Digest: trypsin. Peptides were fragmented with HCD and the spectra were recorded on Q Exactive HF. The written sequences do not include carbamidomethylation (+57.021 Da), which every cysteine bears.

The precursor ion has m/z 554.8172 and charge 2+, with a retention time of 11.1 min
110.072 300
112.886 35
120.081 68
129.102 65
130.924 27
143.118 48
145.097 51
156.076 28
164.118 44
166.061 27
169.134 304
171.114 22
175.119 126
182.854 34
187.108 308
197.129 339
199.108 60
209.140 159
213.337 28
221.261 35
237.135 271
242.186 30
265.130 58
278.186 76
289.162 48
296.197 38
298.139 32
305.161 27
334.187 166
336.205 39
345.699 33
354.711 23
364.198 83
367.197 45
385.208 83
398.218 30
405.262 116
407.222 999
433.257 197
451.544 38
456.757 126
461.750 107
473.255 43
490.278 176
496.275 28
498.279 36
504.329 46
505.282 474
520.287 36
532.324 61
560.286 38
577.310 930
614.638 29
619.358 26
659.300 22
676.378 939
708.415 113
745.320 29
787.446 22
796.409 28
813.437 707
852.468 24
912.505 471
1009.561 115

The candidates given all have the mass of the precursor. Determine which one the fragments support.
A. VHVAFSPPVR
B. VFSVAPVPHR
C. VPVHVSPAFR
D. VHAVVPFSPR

C: VPVHVSPAFR.

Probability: 99%
Fragment ions:
y7^2+: 407.222
y6: 676.378
y5: 577.310
y7: 813.437
y9^2+: 505.282
y8: 912.505
b2: 197.129
int. VS: 187.108
a2: 169.134
immonium H: 110.072
int. VH: 237.135
b4: 433.257
y4: 490.278
int. PVH: 334.187
int. VH-28: 209.140
y1: 175.119
y8^2+: 456.757
a4: 405.262
y9: 1009.561
b3-18: 278.186
immonium F: 120.081
b5: 532.324
y5^2+: 289.162
a5: 504.329
y4-17: 473.255
int. VHV: 336.205
b3: 296.197
y5-17: 560.286
int. PVHVS: 520.287
y7-18^2+: 398.218
y7-17: 796.409
y9-18^2+: 496.275
y2-17: 305.161
b6: 619.358
b8: 787.446